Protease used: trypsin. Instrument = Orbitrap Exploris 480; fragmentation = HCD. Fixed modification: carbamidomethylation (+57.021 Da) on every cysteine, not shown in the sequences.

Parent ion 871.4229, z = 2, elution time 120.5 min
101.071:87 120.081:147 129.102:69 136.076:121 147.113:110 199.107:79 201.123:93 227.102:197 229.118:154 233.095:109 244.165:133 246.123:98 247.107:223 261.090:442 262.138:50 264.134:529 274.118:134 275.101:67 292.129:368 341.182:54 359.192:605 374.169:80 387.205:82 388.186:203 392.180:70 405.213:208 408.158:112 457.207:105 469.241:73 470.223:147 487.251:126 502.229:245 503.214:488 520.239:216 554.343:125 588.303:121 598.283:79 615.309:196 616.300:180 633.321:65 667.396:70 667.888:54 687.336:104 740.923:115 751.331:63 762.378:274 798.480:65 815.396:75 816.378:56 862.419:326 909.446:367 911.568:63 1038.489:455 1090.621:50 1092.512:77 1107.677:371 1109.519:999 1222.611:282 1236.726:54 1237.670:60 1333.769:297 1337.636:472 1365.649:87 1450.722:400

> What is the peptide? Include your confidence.
QYLDIAEFFQQPDK (confidence 99%)

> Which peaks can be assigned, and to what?
147.113  y1
262.138  y2
359.192  y3
487.251  y4
615.309  y5
762.378  y6
909.446  y7
1038.489  y8
1109.519  y9
1222.611  y10
1337.636  y11
1450.722  y12
292.129  b2
405.213  b3
520.239  b4
633.321  b5
129.102  y1-18
341.182  y3-18
469.241  y4-18
470.223  y4-17
598.283  y5-17
274.118  b2-18
275.101  b2-17
387.205  b3-18
388.186  b3-17
502.229  b4-18
503.214  b4-17
616.300  b5-17
687.336  b6-17
815.396  b7-18
816.378  b7-17
1365.649  b11-18
101.071  a1
264.134  a2
862.419  precursor-18(2+)
201.123  internal LD-28
229.118  internal LD
392.180  internal YLD
120.081  immonium F
136.076  immonium Y
Likely also present: MEFPEPVIQIAIEPK [z=2] - y2 244.165, b2 261.090, b3 408.158, y10 1107.677, y11 1236.726, y12 1333.769